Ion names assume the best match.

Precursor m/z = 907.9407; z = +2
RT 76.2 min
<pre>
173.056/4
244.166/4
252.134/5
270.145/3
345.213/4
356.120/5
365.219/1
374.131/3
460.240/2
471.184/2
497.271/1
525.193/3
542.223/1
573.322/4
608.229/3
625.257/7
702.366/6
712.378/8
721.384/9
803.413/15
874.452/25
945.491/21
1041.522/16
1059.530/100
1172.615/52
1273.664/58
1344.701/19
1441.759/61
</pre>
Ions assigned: 1059.530 y10 | 1441.759 y14 | 1273.664 y12 | 1172.615 y11 | 874.452 y8 | 945.491 y9 | 1344.701 y13 | 1041.522 y10-H2O | 803.413 y7 | 721.384 y14++ | 712.378 y14-H2O++ | 625.257 b6-H2O | 702.366 y6 | 356.120 b3-H2O | 252.134 int. PAT-H2O | 345.213 y3 | 573.322 y5 | 244.166 y2 | 173.056 b1 | 374.131 b3 | 270.145 int. PAT | 525.193 b5-NH3 | 460.240 y4 | 471.184 b4 | 542.223 b5 | 497.271 int. PATIN
Peptide: (carb)-ESNPATINAATELDTPK, 0.85
Modifications: carbamylation on the N-terminus; Chemical formula: C75H123N21O31; Theoretical neutral mass: 1813.8694 Da; Mass error: -1.4 ppm; Share of listed intensity explained: 99%; Bond coverage: 14 of 16; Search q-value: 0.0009; From protein: Tenascin (TNC, P24821); Protein positions: 973-989; Observed mass: 1813.867 Da; Residues the ladder does not order: S2-N3, P16-K17

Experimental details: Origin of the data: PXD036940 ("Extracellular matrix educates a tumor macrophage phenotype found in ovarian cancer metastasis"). Source species: Homo sapiens. Recorded for this sample: clinical group: ovarian cancer metastasis; extract: ECM enrichment, urea solubilization, trypsin digest. Protein cleavage by trypsin. Data acquired on Q Exactive.